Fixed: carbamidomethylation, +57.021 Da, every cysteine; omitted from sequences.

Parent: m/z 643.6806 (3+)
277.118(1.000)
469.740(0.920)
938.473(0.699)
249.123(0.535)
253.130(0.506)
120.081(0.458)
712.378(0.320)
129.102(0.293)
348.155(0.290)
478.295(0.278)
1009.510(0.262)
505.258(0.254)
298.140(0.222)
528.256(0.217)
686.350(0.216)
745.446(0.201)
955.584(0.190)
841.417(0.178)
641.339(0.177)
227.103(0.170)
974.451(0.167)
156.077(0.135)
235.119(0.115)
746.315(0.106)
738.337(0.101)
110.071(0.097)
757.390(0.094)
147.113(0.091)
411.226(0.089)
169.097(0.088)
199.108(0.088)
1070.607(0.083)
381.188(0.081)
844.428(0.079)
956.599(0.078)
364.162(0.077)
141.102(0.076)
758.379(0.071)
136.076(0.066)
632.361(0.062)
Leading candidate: LKDEEMIDPILDKLEK (strong)
Modifications: none
Calculated mass: 1928.0176 Da
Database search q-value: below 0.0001
Measured neutral mass: 1928.020 Da
Residues the ladder does not order: L1-K2, D3-I7, P9-I10, D12-E15
Peaks accounted for: 147.113 [y1] | 632.361 [y5] | 745.446 [y6] | 955.584 [y8] | 478.295 [y8++] | 1070.607 [y9] | 844.428 [y14++] | 974.451 [b8] | 129.102 [y1-H2O] | 235.119 [b4-NH3++] | 841.417 [b7-H2O]

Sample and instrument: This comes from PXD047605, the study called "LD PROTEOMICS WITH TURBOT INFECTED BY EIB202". Source organism: Scophthalmus maximus. Sample conditions: material: liver lipid droplets; time: 48 hours post-injection; treatment: PBS injection (control). Digestion: trypsin. The fragmentation method was HCD, and the measurements were made on Q Exactive HF.